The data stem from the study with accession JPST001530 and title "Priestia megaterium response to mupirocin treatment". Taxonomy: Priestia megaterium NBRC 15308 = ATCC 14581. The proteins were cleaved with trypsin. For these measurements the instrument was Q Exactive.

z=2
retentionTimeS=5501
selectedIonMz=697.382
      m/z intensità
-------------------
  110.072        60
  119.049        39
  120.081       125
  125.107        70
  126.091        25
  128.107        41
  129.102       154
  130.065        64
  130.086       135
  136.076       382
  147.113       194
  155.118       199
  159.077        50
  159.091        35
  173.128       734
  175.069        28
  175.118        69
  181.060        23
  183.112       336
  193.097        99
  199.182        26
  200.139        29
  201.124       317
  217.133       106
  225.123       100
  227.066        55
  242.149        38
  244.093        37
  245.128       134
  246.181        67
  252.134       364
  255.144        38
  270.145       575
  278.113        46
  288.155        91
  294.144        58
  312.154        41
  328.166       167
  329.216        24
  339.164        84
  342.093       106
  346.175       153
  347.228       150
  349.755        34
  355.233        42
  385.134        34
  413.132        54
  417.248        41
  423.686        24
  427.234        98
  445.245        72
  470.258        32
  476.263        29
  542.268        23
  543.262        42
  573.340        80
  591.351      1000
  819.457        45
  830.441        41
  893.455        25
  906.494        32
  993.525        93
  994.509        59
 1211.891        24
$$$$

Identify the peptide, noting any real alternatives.
* LSSLSSLDPFTVK: near certain

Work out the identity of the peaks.
147.113 = y1 +K | 246.181 = y2 +V | 347.228 = y3 +T | 591.351 = y5 +PF | 819.457 = y7 +LD | 906.494 = y8 +S | 993.525 = y9 +S | 201.124 = b2 +LS | 288.155 = b3 +S | 129.102 = y1-H2O | 130.086 = y1-NH3 | 329.216 = y3-H2O | 573.340 = y5-H2O | 183.112 = b2-H2O | 270.145 = b3-H2O | 470.258 = b5-H2O | 173.128 = a2 | 217.133 = int. PF-CO | 245.128 = int. PF | 328.166 = int. PFT-H2O | 346.175 = int. PFT | 445.245 = int. PFTV | 120.081 = Imm-F

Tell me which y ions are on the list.
y1, y2, y3, y5, y7, y8 and y9.

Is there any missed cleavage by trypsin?
None were missed.